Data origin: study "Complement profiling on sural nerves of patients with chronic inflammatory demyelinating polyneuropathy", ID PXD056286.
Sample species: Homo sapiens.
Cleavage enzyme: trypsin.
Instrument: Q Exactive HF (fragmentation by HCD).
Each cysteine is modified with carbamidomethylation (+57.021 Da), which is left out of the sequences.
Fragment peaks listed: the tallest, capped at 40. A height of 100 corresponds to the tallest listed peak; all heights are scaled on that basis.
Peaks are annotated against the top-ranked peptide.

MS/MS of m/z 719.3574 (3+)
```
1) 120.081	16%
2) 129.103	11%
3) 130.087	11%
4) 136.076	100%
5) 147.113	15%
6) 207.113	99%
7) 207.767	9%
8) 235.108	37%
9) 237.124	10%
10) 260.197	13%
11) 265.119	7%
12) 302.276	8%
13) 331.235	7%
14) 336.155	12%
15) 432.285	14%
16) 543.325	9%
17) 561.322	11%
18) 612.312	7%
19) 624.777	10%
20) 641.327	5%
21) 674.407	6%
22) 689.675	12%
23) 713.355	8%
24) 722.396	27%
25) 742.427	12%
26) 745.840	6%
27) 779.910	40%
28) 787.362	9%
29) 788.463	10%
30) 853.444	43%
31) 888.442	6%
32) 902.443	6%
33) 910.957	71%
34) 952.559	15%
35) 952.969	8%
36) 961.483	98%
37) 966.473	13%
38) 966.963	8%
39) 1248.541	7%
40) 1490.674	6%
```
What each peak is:
immonium F: 120.081
y1-H2O: 129.103
y1-NH3: 130.087
immonium Y: 136.076
y1: 147.113
a2: 207.113
b2: 235.108
int(YT-CO): 237.124
y2: 260.197
int(YT): 265.119
y3: 331.235
b3: 336.155
y4: 432.285
y5: 561.322
y17+++: 641.327
y6: 674.407
precursor-H2O+++: 713.355
y13++: 722.396
y14++: 779.910
y15++: 853.444
y16-NH3++: 902.443
y16++: 910.957
y17-NH3++: 952.969
y17++: 961.483
Putative IDs:
#1 AYTN(+0.98)FDAERDALNIETAIK (prob. 90%)
PTMs: deamidation on N4
Chemical formula: C94H146N24O34
Error: +3.3 ppm
Explained intensity: 82%
Order not shown by the fragments: A1-Y2, A7-N13